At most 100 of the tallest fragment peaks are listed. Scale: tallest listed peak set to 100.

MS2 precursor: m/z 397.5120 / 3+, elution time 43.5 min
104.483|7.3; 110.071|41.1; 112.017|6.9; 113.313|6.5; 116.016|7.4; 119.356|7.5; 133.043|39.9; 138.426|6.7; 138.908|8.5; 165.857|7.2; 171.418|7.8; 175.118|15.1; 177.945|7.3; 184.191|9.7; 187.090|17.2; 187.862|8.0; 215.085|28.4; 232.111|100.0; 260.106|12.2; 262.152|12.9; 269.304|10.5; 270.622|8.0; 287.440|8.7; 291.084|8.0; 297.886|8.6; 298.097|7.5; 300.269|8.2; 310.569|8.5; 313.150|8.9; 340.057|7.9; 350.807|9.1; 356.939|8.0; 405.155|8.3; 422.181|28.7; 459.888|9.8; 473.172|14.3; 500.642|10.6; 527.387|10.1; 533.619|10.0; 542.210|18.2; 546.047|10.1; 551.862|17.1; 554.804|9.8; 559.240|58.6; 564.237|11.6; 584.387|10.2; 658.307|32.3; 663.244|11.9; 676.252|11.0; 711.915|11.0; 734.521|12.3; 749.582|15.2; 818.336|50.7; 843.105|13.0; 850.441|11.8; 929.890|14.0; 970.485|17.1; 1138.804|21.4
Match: LC[Carbamidomethyl]VC[Carbamidomethyl]VHC[Carbamidomethyl]SR, 99%
Mods: carbamidomethylation on C2, carbamidomethylation on C4 and carbamidomethylation on C7; Monoisotopic mass: 1189.5155 Da; Precursor error: -1.1 ppm; Intensity explained: 34%; Bond coverage: 6 of 8; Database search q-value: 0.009; From protein: Myticin A protein (MGAL_10B094620, A0A8B6EGG6); Stretches of unproven order: L1-V3
Peak assignments: 175.118: y1; 262.152: y2; 422.181: y3; 559.240: y4; 658.307: y5; 818.336: y6; 405.155: y3-NH3; 542.210: y4-NH3; 110.071: immonium H; 133.043: immonium C(cam)

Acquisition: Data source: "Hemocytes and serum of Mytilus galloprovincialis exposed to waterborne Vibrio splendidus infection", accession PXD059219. The origin of the sample is Mytilus galloprovincialis. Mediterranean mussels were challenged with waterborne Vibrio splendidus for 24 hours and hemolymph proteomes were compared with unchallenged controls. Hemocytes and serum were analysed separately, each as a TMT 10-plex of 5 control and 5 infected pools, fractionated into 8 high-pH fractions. Hemolymph pools centrifuged into hemocytes and serum; urea/thiourea/CHAPS lysis, acetone precipitation, TCEP/IAA, trypsin digestion; TMT-10plex labelling (5 control, 5 infected), high-pH reversed-phase fractionation into 8 fractions; nanoLC-MS/MS on LTQ-Orbitrap Elite. The sample: run type: fraction series; material: hemocytes; tmt mix: 5 control and 5 Vibrio splendidus infected pools; fraction: high pH fraction 1. Enzymatic digestion was performed using trypsin. The mass spectrometer was LTQ Orbitrap Elite.